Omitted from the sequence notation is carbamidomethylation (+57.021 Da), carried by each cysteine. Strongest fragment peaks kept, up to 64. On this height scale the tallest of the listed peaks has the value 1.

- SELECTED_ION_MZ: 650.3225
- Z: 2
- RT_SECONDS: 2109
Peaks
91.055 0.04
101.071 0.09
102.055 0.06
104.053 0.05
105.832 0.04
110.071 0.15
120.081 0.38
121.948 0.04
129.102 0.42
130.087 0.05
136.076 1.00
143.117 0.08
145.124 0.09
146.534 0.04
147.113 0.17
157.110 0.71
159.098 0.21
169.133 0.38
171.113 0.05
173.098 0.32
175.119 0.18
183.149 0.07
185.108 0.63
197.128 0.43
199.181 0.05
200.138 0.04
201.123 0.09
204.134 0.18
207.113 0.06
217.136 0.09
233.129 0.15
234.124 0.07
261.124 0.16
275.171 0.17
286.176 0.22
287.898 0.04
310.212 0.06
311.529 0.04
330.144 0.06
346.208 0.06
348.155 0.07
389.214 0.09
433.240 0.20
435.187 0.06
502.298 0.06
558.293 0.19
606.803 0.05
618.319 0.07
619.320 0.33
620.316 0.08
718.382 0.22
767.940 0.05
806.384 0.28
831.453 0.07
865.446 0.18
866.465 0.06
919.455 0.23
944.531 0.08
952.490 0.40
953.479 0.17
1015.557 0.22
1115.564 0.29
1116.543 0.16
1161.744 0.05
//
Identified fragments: 147.113 (y1) | 204.134 (y2) | 275.171 (y3) | 346.208 (y4) | 433.240 (y5) | 619.320 (y6) | 718.382 (y7) | 952.490 (y9) | 606.803 (y11 2+) | 348.155 (b3) | 435.187 (b4) | 129.102 (y1-H2O) | 130.087 (y1-NH3) | 330.144 (b3-H2O) | 120.081 (immonium F) | 136.076 (immonium Y)
Match: SPYSFVWSAAGK
ID confidence: 0.99
Alternative assignments: none close
Theoretical neutral mass: 1298.6295 Da; Precursor error: +0.7 ppm; Intensity explained: 35%; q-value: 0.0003; Residues whose order the peaks leave open: P2-Y3
Probably co-isolated: TAIAIDTILNQK, 2+, precursor 650.88. Ions: 286.176 (b3) | 389.214 (y3) | 502.298 (y4) | 831.453 (y7)

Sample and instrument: Taxon: Musa AAB Group. Experimental condition: material: fruit pulp; extract: phenol extraction, ammonium acetate precipitation, tryptic digest. Digestion was done with trypsin. The data come from Q Exactive.